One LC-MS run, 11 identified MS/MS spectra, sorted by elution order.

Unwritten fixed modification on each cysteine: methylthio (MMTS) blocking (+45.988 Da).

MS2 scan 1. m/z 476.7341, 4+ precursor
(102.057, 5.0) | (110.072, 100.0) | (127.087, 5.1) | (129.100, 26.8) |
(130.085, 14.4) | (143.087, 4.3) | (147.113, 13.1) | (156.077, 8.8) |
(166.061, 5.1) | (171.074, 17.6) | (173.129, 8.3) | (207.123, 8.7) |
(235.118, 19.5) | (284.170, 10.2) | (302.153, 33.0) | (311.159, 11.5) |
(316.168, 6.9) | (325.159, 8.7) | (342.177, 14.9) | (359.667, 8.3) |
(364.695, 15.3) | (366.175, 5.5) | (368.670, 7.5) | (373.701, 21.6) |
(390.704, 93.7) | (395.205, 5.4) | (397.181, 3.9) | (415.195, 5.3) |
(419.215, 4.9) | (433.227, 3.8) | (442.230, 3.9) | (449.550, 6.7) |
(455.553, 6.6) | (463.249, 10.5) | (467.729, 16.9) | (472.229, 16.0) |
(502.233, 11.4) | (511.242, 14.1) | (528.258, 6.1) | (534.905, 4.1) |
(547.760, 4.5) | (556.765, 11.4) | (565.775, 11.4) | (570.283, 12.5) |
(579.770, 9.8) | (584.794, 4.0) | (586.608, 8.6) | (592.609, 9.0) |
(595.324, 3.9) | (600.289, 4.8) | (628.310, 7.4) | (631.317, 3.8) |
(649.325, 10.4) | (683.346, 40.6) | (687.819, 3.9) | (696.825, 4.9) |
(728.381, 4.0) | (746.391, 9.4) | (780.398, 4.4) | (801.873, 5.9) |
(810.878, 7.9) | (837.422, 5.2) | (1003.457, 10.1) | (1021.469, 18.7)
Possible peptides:
  EERPHSLGDHPHVEHK | very high, 99%
Interpreted peaks: y1 147.113; y2 284.170; y6 746.391; y6²⁺ 373.701; y7²⁺ 442.230; y9²⁺ 528.258; y10²⁺ 584.794; y11²⁺ 628.310; y11³⁺ 419.215; b3 415.195; b5²⁺ 325.159; b6²⁺ 368.670; b9 1021.469; b9²⁺ 511.242; b10²⁺ 579.770; b12²⁺ 696.825; b14²⁺ 810.878; b15³⁺ 586.608; y1-NH3 130.085; y3-H2O 395.205; y5-H2O²⁺ 316.168; y6-H2O 728.381; y6-H2O²⁺ 364.695; y7-H2O²⁺ 433.227; b3-H2O 397.181; b6-H2O²⁺ 359.667; b9-H2O 1003.457; b9-H2O²⁺ 502.233; b12-H2O²⁺ 687.819; b14-H2O²⁺ 801.873; a1 102.057; prec-H2O⁴⁺ 472.229; int PH-CO 207.123; int PH 235.118; int HVE 366.175; int PHVEH 600.289; Imm-H 110.072

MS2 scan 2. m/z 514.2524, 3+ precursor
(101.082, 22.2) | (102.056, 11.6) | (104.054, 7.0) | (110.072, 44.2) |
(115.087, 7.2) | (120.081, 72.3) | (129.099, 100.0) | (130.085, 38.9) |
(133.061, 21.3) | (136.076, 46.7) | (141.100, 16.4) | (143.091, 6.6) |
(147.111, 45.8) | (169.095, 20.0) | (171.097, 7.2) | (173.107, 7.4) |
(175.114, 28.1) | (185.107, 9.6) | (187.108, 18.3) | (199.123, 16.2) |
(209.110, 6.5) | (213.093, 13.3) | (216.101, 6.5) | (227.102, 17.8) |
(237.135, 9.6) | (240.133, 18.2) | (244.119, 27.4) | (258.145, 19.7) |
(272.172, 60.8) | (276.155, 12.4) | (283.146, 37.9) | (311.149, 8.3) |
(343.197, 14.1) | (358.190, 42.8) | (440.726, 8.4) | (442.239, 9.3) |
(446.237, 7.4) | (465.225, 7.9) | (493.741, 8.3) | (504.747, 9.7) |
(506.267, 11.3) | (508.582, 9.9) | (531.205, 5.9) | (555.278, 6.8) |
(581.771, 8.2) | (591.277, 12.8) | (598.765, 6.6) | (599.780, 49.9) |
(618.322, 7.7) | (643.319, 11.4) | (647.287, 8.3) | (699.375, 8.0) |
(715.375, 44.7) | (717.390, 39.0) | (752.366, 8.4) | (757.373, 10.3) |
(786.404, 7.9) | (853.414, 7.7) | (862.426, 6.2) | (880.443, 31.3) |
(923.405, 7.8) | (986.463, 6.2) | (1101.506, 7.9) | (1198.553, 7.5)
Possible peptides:
  KDVPDSQQHMVEK | very high, 99%
Interpreted peaks: y1 147.111; y2 276.155; y4 506.267; y5 643.319; y8 986.463; y8²⁺ 493.741; y9 1101.506; y10 1198.553; y10²⁺ 599.780; b3 343.197; b5 555.278; y1-NH3 130.085; y2-H2O 258.145; b2-NH3 227.102; b7-H2O 752.366; prec-NH3³⁺ 508.582; Imm-E 102.056; Imm-M 104.054; Imm-H 110.072

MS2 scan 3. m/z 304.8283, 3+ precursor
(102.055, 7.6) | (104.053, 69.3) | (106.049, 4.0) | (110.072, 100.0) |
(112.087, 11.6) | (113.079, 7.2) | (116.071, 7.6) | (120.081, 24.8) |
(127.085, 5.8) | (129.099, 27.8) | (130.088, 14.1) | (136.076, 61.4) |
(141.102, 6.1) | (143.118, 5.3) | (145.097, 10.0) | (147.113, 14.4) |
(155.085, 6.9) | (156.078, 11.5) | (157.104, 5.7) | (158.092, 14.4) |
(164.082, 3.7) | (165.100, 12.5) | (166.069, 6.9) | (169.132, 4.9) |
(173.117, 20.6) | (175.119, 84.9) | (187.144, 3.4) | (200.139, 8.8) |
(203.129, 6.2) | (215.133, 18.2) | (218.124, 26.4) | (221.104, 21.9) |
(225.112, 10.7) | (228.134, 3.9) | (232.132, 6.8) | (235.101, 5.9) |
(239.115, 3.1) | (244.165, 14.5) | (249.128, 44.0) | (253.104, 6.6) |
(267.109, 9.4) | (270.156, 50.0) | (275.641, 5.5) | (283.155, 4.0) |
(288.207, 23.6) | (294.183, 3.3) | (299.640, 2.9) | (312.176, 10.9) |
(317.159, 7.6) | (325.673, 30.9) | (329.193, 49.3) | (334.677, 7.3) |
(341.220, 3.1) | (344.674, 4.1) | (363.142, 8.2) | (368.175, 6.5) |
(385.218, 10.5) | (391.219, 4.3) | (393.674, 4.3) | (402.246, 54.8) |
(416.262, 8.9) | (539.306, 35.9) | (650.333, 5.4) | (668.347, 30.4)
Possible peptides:
  MIEHNIR | very high, 99%
Interpreted peaks: y1 175.119; y3 402.246; y4 539.306; y4²⁺ 270.156; y5 668.347; y5²⁺ 334.677; y6²⁺ 391.219; y1-NH3 158.092; y3-NH3 385.218; y5-H2O 650.333; y5-H2O²⁺ 325.673; int NI-CO 200.139; int NI 228.134; int EH-CO 239.115; int EH 267.109; Imm-E 102.055; Imm-M 104.053; Imm-H 110.072; Imm-R-NH3 112.087

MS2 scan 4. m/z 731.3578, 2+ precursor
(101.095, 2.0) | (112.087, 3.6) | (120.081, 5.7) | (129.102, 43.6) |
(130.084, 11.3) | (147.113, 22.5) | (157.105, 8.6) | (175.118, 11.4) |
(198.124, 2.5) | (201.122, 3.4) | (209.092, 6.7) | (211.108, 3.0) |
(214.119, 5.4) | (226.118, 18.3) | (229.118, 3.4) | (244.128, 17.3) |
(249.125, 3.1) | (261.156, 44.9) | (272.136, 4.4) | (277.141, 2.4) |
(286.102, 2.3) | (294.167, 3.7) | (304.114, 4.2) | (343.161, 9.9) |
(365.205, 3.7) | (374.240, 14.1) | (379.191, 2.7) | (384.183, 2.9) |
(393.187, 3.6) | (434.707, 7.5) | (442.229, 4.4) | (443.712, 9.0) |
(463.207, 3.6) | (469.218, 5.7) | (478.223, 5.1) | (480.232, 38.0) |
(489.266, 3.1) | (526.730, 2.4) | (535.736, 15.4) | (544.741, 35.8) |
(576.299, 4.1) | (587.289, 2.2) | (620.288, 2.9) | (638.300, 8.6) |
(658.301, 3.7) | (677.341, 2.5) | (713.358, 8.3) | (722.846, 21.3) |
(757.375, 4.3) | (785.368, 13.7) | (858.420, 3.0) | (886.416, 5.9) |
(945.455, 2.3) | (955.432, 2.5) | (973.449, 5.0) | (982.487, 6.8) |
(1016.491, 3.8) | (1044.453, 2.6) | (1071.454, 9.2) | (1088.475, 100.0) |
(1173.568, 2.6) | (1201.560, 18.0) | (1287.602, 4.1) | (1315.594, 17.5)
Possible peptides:
  RHADGTFTSDINK | very high, 99%
Interpreted peaks: y1 147.113; y2 261.156; y3 374.240; y4 489.266; y5 576.299; y6 677.341; y9 982.487; b2 294.167; b3 365.205; b4 480.232; b6 638.300; b7 785.368; b7²⁺ 393.187; b8 886.416; b8²⁺ 443.712; b9 973.449; b10 1088.475; b10²⁺ 544.741; b11 1201.560; b12 1315.594; b12²⁺ 658.301; y1-H2O 129.102; y1-NH3 130.084; y2-NH3 244.128; y12-H2O 1287.602; b2-NH3 277.141; b4-NH3 463.207; b6-H2O 620.288; b7-H2O²⁺ 384.183; b8-H2O²⁺ 434.707; b9-H2O 955.432; b9-H2O²⁺ 478.223; b10-NH3 1071.454; b10-H2O²⁺ 535.736; a7 757.375; a8 858.420; a9 945.455; a11 1173.568; prec-NH3²⁺ 722.846; int DI-CO 201.122; int DI 229.118; int TF 249.125; int TSD-H2O 286.102; int TSD 304.114; int DIN 343.161; Imm-R-NH3 112.087; Imm-F 120.081

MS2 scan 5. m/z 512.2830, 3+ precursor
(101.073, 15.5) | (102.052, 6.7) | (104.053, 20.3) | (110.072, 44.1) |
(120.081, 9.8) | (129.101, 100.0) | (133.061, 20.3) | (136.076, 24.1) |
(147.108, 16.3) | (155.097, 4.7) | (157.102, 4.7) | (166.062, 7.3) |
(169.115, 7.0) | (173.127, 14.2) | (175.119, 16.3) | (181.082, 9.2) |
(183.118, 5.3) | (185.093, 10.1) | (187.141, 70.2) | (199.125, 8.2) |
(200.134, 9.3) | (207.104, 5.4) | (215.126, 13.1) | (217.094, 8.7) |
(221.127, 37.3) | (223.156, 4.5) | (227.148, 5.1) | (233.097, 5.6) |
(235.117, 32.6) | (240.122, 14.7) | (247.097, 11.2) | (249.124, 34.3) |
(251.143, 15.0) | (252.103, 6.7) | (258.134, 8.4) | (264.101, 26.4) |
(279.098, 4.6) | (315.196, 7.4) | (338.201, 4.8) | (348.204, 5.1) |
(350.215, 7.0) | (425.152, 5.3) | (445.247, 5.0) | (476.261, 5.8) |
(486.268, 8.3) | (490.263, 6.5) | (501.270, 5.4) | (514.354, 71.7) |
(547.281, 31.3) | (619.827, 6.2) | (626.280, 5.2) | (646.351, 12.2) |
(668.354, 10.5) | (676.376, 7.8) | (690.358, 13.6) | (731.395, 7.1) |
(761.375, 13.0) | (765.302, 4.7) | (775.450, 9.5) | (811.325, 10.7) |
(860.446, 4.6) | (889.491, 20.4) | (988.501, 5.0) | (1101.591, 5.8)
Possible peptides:
  AKPHIQVDVGGGQTK | very high, 99%
Interpreted peaks: y5 490.263; y6 547.281; y7 646.351; y8 761.375; y9 860.446; y10 988.501; y11 1101.591; y12²⁺ 619.827; y13²⁺ 668.354; b6²⁺ 338.201; b8 889.491; b8²⁺ 445.247; y1-H2O 129.101; b9-NH3²⁺ 486.268; Imm-H 110.072

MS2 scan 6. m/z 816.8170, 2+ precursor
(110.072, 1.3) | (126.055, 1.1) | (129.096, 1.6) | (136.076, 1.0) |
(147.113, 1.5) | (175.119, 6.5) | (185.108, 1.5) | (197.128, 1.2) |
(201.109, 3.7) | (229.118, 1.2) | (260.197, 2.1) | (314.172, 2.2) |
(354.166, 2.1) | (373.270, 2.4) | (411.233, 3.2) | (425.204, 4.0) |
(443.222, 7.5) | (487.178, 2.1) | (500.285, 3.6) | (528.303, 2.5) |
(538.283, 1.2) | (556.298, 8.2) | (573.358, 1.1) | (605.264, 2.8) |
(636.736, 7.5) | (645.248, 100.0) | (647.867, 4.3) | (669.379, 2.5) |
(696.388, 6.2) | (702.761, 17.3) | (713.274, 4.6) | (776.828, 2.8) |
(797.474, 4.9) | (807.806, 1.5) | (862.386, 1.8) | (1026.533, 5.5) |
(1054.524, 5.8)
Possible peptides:
  LDDPSCSRPECYR | high, 90%
Interpreted peaks: y1 175.119; y3 487.178; y5 713.274; y10²⁺ 645.248; y11²⁺ 702.761; b2 229.118; y10-NH3²⁺ 636.736; prec-H2O²⁺ 807.806; Imm-Y 136.076

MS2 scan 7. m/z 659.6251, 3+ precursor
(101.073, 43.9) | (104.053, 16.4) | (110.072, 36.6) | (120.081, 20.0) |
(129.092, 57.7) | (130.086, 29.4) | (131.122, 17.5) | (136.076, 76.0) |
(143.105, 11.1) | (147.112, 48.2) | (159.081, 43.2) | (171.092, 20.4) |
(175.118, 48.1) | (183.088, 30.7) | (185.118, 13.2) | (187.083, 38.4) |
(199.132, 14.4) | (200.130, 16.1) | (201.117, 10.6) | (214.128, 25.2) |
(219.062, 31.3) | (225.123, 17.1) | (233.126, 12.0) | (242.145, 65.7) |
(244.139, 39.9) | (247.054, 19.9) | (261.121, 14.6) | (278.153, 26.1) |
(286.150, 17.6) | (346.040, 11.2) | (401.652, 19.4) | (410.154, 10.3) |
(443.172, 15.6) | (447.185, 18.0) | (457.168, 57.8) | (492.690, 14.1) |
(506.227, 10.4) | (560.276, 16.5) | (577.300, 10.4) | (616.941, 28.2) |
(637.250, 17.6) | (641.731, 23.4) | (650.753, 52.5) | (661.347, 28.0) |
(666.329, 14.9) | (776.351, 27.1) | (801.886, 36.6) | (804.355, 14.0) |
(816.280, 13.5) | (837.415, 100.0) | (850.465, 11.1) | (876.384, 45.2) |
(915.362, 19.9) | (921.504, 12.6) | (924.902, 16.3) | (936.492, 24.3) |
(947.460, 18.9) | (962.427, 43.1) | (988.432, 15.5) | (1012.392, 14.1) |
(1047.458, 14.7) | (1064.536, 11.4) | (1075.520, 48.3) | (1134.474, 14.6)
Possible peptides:
  GAPCSDAAGHQVPYGEIMK | very high, 99%
Interpreted peaks: y1 147.112; y2 278.153; y5 577.300; y7 837.415; y8 936.492; y9 1064.536; y15²⁺ 801.886; y16²⁺ 876.384; y17²⁺ 924.902; y17³⁺ 616.941; b10²⁺ 457.168; y1-NH3 130.086; y5-NH3 560.276; a2 101.073; int PYGE 447.185; Imm-M 104.053; Imm-H 110.072; Imm-Y 136.076

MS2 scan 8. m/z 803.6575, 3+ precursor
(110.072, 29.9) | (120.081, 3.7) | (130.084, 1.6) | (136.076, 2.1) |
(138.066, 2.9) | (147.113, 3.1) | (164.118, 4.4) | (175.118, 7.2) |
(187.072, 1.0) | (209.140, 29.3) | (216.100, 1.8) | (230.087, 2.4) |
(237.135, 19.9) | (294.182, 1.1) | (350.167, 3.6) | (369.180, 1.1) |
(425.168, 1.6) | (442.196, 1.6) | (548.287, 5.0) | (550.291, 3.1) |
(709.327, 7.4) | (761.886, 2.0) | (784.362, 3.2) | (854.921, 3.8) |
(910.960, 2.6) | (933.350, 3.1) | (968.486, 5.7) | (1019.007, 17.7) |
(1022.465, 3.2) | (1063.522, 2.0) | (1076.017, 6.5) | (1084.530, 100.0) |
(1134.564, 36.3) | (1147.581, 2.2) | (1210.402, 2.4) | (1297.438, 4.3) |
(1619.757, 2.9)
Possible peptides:
  QETTPINDNVSQCCSSSYANR | high, 90%
Interpreted peaks: y1 175.118; y7 784.362; y8 933.350; y10 1210.402; y11 1297.438; b4-H2O 442.196; Imm-Y 136.076

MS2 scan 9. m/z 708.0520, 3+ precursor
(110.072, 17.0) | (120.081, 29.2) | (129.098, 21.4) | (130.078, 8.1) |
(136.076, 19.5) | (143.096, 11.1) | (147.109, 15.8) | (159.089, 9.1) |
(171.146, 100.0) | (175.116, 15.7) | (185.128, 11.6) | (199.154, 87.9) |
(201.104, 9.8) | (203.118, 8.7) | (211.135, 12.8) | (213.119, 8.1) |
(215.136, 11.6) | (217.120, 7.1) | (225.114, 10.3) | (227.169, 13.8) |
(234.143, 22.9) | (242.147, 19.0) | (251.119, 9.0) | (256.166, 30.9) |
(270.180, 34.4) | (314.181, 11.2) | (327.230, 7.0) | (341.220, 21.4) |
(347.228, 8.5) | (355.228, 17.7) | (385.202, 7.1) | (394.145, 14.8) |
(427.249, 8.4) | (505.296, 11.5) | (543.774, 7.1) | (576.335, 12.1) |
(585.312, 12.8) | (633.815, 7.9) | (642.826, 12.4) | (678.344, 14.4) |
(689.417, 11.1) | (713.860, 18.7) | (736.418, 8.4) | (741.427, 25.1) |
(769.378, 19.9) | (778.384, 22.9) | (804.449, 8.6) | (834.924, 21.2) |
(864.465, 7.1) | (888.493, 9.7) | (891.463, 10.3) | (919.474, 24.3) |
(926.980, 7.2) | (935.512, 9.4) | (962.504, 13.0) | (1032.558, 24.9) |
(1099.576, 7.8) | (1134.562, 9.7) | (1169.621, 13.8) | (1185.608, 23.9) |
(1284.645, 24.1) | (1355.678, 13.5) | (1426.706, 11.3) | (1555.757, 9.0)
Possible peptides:
  VVAALIEAANHIDDIAGTLSK isolated at M+1 | high, 90%
Interpreted peaks: y2 234.143; y3 347.228; y5 505.296; y6 576.335; y7 689.417; y8 804.449; y9 919.474; y10 1032.558; y11 1169.621; y11²⁺ 585.312; b3 270.180; b4 341.220; y2-NH3 217.120; y12-NH3²⁺ 633.815; y15-NH3²⁺ 769.378; b10-NH3 935.512; int AAL 256.166; Imm-H 110.072

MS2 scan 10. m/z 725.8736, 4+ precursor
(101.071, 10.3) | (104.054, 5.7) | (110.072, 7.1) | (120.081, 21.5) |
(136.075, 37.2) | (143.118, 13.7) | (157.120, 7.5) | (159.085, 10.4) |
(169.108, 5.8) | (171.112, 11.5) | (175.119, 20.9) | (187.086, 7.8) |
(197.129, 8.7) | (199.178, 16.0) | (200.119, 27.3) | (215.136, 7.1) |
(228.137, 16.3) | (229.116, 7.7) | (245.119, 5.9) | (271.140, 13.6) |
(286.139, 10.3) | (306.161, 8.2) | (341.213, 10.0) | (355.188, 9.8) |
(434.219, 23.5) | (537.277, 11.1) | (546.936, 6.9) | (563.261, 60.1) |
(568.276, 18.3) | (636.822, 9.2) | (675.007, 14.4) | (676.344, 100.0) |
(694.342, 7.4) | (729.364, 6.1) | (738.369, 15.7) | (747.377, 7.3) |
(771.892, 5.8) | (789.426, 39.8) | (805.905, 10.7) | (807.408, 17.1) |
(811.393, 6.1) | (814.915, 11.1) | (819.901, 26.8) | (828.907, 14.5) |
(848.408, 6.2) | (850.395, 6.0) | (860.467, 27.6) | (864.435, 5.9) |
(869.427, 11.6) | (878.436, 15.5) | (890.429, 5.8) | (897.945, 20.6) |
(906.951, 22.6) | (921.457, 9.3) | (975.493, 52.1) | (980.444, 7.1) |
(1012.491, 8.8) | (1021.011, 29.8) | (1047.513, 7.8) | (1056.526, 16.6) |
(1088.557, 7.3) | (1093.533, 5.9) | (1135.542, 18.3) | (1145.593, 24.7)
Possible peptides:
  QAAPARPDKPAADFGYVGIDAILEQMR | very high, 99%
Interpreted peaks: y1 175.119; y2 306.161; y3 434.219; y4 563.261; y5 676.344; y6 789.426; y7 860.467; y8 975.493; y10 1145.593; b3 271.140; b8 807.408; b15²⁺ 747.377; b16²⁺ 828.907; b17²⁺ 878.436; b18²⁺ 906.951; b20²⁺ 1021.011; b21²⁺ 1056.526; y16-H2O²⁺ 890.429; b13-NH3²⁺ 636.822; b15-H2O²⁺ 738.369; b16-H2O²⁺ 819.901; b17-H2O²⁺ 869.427; b18-H2O²⁺ 897.945; b20-NH3²⁺ 1012.491; b21-H2O²⁺ 1047.513; a1 101.071; int GI-CO 143.118; int GI 171.112; int ID 229.116; int GID 286.139; int PARPD 537.277; Imm-M 104.054; Imm-F 120.081; Imm-Y 136.075

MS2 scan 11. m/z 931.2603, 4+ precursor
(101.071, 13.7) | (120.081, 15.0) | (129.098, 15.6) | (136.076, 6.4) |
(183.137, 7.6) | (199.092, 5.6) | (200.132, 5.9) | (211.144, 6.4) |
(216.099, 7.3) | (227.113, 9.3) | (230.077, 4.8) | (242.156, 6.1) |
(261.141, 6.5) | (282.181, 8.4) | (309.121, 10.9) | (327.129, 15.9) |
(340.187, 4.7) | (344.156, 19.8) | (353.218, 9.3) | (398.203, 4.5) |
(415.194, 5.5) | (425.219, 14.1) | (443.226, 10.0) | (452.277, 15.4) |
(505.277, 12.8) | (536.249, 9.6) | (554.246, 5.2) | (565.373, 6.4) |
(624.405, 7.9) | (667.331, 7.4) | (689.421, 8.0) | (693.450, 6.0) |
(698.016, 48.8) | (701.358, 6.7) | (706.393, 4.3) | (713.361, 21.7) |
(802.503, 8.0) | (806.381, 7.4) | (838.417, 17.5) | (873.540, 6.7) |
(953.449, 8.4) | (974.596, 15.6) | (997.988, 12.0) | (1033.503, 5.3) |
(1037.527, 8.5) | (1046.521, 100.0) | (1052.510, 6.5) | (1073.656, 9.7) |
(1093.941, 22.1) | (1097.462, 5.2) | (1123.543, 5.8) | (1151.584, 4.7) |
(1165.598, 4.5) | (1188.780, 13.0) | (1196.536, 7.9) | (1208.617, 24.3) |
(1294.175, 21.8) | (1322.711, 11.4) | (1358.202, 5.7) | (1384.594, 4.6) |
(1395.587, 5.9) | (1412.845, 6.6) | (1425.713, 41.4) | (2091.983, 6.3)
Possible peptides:
  QSQVPLAAVIKPLATLPPEETLPYLVDHGESGPVR | high, 90%
Interpreted peaks: y7 701.358; y8 838.417; y9 953.449; y10 1052.510; y11 1165.598; y13 1425.713; y13²⁺ 713.361; y18²⁺ 997.988; y19²⁺ 1046.521; y19³⁺ 698.016; y24²⁺ 1294.175; y31³⁺ 1093.941; b2 216.099; b3 344.156; b4 443.226; b3-NH3 327.129; b4-H2O 425.219; b7-H2O 706.393; a1 101.071; int PL 211.144; int PLA 282.181; int PLAA 353.218; int PPEET 554.246; int PLAAVI 565.373; int PPEETL 667.331; Imm-Y 136.076

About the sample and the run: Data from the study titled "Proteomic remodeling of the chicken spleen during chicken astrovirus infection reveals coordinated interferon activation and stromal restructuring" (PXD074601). The sample comes from Gallus gallus. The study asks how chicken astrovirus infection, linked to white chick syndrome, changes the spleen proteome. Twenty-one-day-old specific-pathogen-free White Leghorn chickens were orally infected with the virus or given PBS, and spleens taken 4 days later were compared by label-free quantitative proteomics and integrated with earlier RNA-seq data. Sample details: strain: specific-pathogen-free White Leghorn; material: spleen; time: 4 days post-infection. Digestion was done with trypsin. The instrument was Q Exactive.